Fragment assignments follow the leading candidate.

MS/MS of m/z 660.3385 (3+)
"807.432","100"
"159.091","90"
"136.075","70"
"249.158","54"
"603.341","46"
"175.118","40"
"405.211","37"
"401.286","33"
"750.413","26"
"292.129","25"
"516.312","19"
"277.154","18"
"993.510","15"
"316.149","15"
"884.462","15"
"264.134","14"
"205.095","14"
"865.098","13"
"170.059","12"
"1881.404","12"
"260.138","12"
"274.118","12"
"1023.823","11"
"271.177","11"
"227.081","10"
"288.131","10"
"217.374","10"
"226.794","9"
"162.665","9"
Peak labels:
- 136.08: Imm-Y
- 159.09: Imm-W
- 175.12: y(1)
- 205.10: internal FG
- 249.16: a(2)
- 260.14: internal TW-CO
- 264.13: internal YQ-CO
- 271.18: y(2)-NH3
- 277.15: b(2)
- 288.13: internal TW
- 292.13: internal YQ
- 316.15: internal SDI
- 401.29: y(3)
- 405.21: b(3)
- 516.31: y(4)
- 603.34: y(5)
- 750.41: y(6)
- 807.43: y(7)
- 993.51: y(8)
Interpretation: LYQYLFGTWGFSDIIR
How sure: 99%
Molecular formula: C97H135N21O24
Error: -2.6 ppm
Share of listed intensity explained: 85%
Backbone bonds with an ion: 9 of 15
Source protein: Uncharacterized protein (NITMOv2_3627, A0A0K2GGQ6)
Species: Nitrospira moscoviensis
Precursor neutral mass: 1977.994 Da
Order taken from the database: L1-Y2, Y4-T8

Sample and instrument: Source species: Nitrospira moscoviensis. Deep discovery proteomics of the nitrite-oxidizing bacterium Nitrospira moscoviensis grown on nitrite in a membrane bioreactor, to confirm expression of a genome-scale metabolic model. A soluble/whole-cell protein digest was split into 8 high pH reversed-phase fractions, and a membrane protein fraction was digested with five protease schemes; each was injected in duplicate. Sample conditions: run type: fraction series; strain: M-1; genome: NZ_CP011801.1; material: cells; medium: NOB mineral salts medium with nitrite; setting: membrane bioreactor, steady state; extract: soluble protein fraction, high pH reversed-phase fractionated; fraction: high pH fraction 2. Digestion: trypsin. Acquisition was done on Q Exactive.